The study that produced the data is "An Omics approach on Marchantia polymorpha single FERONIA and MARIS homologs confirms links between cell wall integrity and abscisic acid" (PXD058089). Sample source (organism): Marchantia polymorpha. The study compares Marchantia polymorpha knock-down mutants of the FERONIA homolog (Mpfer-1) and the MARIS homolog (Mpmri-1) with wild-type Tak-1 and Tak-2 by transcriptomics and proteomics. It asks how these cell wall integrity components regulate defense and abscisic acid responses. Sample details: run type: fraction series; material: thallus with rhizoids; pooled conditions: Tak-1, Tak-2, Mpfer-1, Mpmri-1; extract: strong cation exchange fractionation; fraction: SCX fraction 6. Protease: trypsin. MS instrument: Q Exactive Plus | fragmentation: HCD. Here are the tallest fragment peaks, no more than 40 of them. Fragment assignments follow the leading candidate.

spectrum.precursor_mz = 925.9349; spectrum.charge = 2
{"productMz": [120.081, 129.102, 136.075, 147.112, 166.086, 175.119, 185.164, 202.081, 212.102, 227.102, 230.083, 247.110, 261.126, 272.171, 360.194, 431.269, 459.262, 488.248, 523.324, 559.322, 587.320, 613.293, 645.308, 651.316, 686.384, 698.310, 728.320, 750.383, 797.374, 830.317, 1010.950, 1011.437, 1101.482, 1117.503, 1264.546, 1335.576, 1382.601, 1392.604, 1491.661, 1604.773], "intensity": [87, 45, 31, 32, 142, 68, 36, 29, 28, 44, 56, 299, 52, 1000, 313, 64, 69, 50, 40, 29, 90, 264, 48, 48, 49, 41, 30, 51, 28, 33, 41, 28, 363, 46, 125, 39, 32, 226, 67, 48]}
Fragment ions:
120.08 → immonium F
136.08 → immonium Y
175.12 → y1
227.10 → int. PE
247.11 → b2
261.13 → int. M(ox)L
272.17 → y2
360.19 → b3
431.27 → a4
459.26 → b4
523.32 → b6-CH4SO
559.32 → a6
587.32 → b6
613.29 → y5
686.38 → b7-CH4SO
728.32 → y6
750.38 → b7
1101.48 → y9
1264.55 → y10
1335.58 → y11
1392.60 → y12
1491.66 → y13
First choice: VM(ox)LVGAYPFEDPEDPR
P(correct): 0.99
Chemical formula: C83H123N19O27S
Explained intensity: 81%
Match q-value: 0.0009
Measured neutral mass: 1849.855 Da
Peptide ends: one end was not made by the enzyme
Order not fixed by the main ion series: V1-M2, P8-E10, P12-D14